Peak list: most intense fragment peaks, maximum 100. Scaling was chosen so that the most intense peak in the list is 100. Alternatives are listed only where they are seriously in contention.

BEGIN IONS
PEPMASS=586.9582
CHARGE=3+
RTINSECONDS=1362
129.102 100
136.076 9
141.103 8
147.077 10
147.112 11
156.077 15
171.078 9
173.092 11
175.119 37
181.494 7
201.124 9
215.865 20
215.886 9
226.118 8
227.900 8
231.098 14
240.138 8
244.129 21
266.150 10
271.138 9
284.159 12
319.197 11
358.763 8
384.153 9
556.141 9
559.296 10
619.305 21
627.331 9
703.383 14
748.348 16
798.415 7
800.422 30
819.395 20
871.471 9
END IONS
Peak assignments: 147.112 is y1 +K, 319.197 is y3 +TA, 619.305 is y6 +AND, 748.348 is y7 +E, 819.395 is y8 +A, 271.138 is b3 +AAQ, 798.415 is b8, 129.102 is y1-H2O, 201.124 is y2-NH3
Interpretation: AAQEKAQAAAAEANDTAK, fairly high
Mods: none
Chemical formula: C71H119N23O29
Mass error: -0.9 ppm
Share of listed intensity explained: 39%
Backbone bonds with an ion: 7 of 17
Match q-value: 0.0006
Order not shown by the fragments: A1-Q3, E4-A8, A13-D15, T16-A17

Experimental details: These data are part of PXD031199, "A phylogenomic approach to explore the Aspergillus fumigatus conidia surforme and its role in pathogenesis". Sample details: material: conidial surface peptides (trypsin shaving); medium: potato dextrose agar. Protein cleavage by trypsin. The instrument used was Q Exactive HF.